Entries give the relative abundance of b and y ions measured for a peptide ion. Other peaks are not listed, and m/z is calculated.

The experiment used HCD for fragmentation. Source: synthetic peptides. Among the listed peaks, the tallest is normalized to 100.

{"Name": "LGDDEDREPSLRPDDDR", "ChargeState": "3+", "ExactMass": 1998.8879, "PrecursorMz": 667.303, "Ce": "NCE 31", "m_z": [171.113, 175.119, 286.140, 290.146, 401.167, 401.172, 405.173, 514.220, 520.200, 530.209, 535.765, 617.253, 678.337, 692.329, 798.368, 855.882, 857.885, 886.438, 913.395, 930.380, 1227.549], "i": [3, 68, 6, 100, 21, 21, 10, 17, 1, 5, 58, 8, 8, 8, 13, 81, 1, 1, 39, 23, 1], "ann": ["b2", "y1", "b3", "y2", "b4", "b7^2+", "y3", "b9^2+", "y4", "b5", "y9^2+", "y5", "y11^2+", "b12^2+", "b14^2+", "b15^2+", "y14^2+", "y7", "b16^2+", "b8", "b11"]}

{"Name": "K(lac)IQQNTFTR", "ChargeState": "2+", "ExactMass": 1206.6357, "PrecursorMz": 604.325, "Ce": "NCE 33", "m_z": [175.119, 276.167, 314.207, 423.235, 442.266, 447.725, 524.283, 638.326, 766.384, 894.443, 1007.527], "i": [7, 6, 15, 7, 6, 2, 8, 16, 32, 100, 21], "ann": ["y1", "y2", "b2", "y3", "b3", "y7^2+", "y4", "y5", "y6", "y7", "y8"]}

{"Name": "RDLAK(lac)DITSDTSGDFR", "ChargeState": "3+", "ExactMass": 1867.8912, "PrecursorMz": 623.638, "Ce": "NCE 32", "m_z": [175.119, 219.111, 272.135, 291.138, 322.187, 328.690, 341.661, 385.219, 386.203, 437.214, 442.691, 442.745, 456.257, 493.215, 493.269, 494.236, 536.785, 581.268, 594.299, 644.823, 656.373, 682.315, 688.339, 707.328, 771.400, 797.342, 884.374, 884.484, 985.422, 985.531, 1072.563, 1098.506, 1187.590, 1213.533, 1288.638], "i": [8, 1, 5, 1, 68, 14, 2, 6, 23, 3, 1, 2, 24, 2, 37, 21, 1, 27, 1, 1, 26, 34, 1, 1, 100, 27, 46, 27, 35, 8, 2, 1, 4, 2, 1], "ann": ["y1", "y3^2+", "b2", "y5^2+", "y2", "b5^2+", "y6^2+", "b3", "b6^2+", "y3", "y8^2+", "b7^2+", "b4", "y9^2+", "b8^2+", "y4", "b9^2+", "y5", "b10^2+", "b11^2+", "b5", "y6", "b12^2+", "y12^2+", "b6", "y7", "y8", "b7", "y9", "b8", "b9", "y10", "b10", "y11", "b11"]}

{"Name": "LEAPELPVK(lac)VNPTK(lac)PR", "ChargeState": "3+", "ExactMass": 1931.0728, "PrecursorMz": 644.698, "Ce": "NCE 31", "m_z": [175.119, 243.134, 272.172, 287.171, 314.171, 335.698, 392.719, 411.224, 472.288, 525.297, 540.266, 573.336, 631.853, 640.372, 653.350, 670.388, 696.914, 750.403, 761.435, 784.431, 849.472, 883.500, 1049.588, 1083.616, 1182.684, 1262.699, 1279.737, 1392.821, 1460.800], "i": [10, 65, 25, 1, 14, 30, 3, 7, 14, 8, 11, 12, 3, 19, 25, 100, 2, 2, 1, 62, 7, 34, 7, 8, 1, 1, 11, 1, 1], "ann": ["y1", "b2", "y2", "y4^2+", "b3", "y5^2+", "y6^2+", "b4", "y3", "b9^2+", "b5", "y4", "b11^2+", "y10^2+", "b6", "y5", "y11^2+", "b7", "y12^2+", "y6", "b8", "y7", "b9", "y8", "y9", "b11", "y10", "y11", "b13"]}

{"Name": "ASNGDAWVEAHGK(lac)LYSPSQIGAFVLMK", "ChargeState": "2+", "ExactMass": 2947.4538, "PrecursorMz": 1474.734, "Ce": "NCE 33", "m_z": [147.113, 278.153, 330.141, 391.237, 445.168, 490.306, 516.205, 637.374, 702.284, 708.411, 765.433, 801.353, 878.517, 879.908, 930.395, 971.950, 1001.432, 1006.575, 1035.979, 1138.491, 1190.660, 1195.513, 1277.692, 1395.629, 1440.755, 1508.713, 1553.840, 1671.776, 1753.956, 1758.808, 1810.977, 1948.036], "i": [44, 95, 7, 100, 24, 60, 26, 58, 45, 21, 96, 27, 28, 6, 15, 8, 14, 11, 6, 53, 74, 36, 47, 59, 24, 53, 15, 44, 6, 28, 20, 13], "ann": ["y1", "y2", "b4", "y3", "b5", "y4", "b6", "y5", "b7", "y6", "y7", "b8", "y8", "b16^2+", "b9", "b18^2+", "b10", "y9", "b19^2+", "b11", "y11", "b12", "y12", "b13", "y13", "b14", "y14", "b15", "y15", "b16", "y16", "y17"]}

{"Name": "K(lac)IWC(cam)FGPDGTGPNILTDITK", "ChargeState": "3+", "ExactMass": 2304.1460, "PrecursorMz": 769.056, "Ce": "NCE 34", "m_z": [147.113, 248.160, 314.207, 361.245, 476.271, 500.287, 507.795, 577.319, 690.403, 721.380, 803.487, 917.530, 1014.583, 1071.604, 1172.652, 1229.674, 1344.701], "i": [44, 53, 66, 19, 27, 33, 20, 67, 100, 6, 35, 27, 52, 45, 10, 10, 8], "ann": ["y1", "y2", "b2", "y3", "y4", "b3", "y9^2+", "y5", "y6", "y14^2+", "y7", "y8", "y9", "y10", "y11", "y12", "y13"]}

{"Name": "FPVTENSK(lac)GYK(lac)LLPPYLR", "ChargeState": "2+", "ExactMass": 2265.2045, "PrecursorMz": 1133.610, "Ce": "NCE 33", "m_z": [175.119, 245.128, 288.203, 344.197, 445.245, 451.266, 548.319, 574.287, 645.372, 646.374, 688.330, 758.456, 775.362, 871.540, 975.478, 1032.500, 1071.656, 1195.563, 1234.719, 1291.741, 1395.679, 1491.857, 1578.889, 1621.847, 1692.932, 1821.974, 1923.022], "i": [9, 14, 2, 5, 5, 1, 8, 2, 100, 30, 3, 13, 2, 8, 2, 2, 9, 1, 6, 25, 2, 9, 9, 1, 8, 5, 6], "ann": ["y1", "b2", "y2", "b3", "b4", "y3", "y4", "b5", "y5", "y10^2+", "b6", "y6", "b7", "y7", "b8", "b9", "y8", "b10", "y9", "y10", "b11", "y11", "y12", "b13", "y13", "y14", "y15"]}

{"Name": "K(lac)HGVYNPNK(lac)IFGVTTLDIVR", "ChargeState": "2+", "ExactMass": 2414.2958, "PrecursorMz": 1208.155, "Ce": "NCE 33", "m_z": [175.119, 274.187, 338.182, 387.271, 395.204, 494.272, 502.298, 615.382, 657.336, 716.430, 717.422, 771.378, 817.478, 868.431, 916.546, 973.568, 982.474, 1108.097, 1120.636, 1182.590, 1233.720, 1295.674, 1433.836, 1442.743, 1499.764, 1547.879, 1598.833, 1644.932, 1758.975, 1922.038], "i": [12, 4, 100, 26, 41, 32, 6, 3, 18, 5, 1, 29, 11, 1, 3, 19, 3, 7, 28, 7, 17, 6, 8, 2, 2, 6, 2, 54, 15, 14], "ann": ["y1", "y2", "b2", "y3", "b3", "b4", "y4", "y5", "b5", "y6", "y12^2+", "b6", "y7", "b7", "y8", "y9", "b8", "y19^2+", "y10", "b9", "y11", "b10", "y12", "b11", "b12", "y13", "b13", "y14", "y15", "y16"]}

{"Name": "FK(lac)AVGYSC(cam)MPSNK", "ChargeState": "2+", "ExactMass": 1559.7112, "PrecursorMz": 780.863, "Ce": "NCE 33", "m_z": [147.113, 261.156, 348.188, 348.192, 419.229, 445.241, 576.281, 1043.428], "i": [74, 88, 94, 94, 67, 100, 15, 21], "ann": ["y1", "y2", "y3", "b2", "b3", "y4", "y5", "y9"]}

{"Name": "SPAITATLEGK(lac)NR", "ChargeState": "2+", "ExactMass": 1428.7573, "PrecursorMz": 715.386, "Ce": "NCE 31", "m_z": [175.119, 185.092, 256.129, 289.162, 369.213, 470.261, 489.278, 531.283, 541.298, 546.299, 587.825, 642.346, 675.342, 755.430, 788.426, 884.472, 889.474, 941.494, 960.511, 1061.559, 1174.643, 1245.680, 1342.733], "i": [16, 34, 100, 3, 20, 8, 2, 1, 3, 20, 1, 4, 14, 1, 18, 3, 35, 1, 39, 74, 17, 6, 1], "ann": ["y1", "b2", "b3", "y2", "b4", "b5", "y3", "y9^2+", "b6", "y4", "y10^2+", "b7", "y5", "b8", "y6", "b9", "y7", "b10", "y8", "y9", "y10", "y11", "y12"]}

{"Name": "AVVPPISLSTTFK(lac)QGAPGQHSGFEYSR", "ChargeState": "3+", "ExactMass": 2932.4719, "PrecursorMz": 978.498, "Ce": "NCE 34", "m_z": [171.113, 175.119, 270.181, 425.214, 491.723, 632.789, 668.307, 758.347, 845.379, 934.440, 982.438, 1117.084, 1167.518, 1179.062, 1264.571, 1284.130, 1332.656, 1392.629, 1520.688, 1720.804], "i": [59, 52, 14, 11, 8, 68, 7, 13, 42, 14, 32, 10, 17, 17, 100, 14, 45, 40, 19, 10], "ann": ["b2", "y1", "b3", "y3", "y8^2+", "y11^2+", "y12^2+", "y6", "y7", "y16^2+", "y8", "b22^2+", "y10", "y21^2+", "y11", "y23^2+", "y24^2+", "y13", "y14", "y15"]}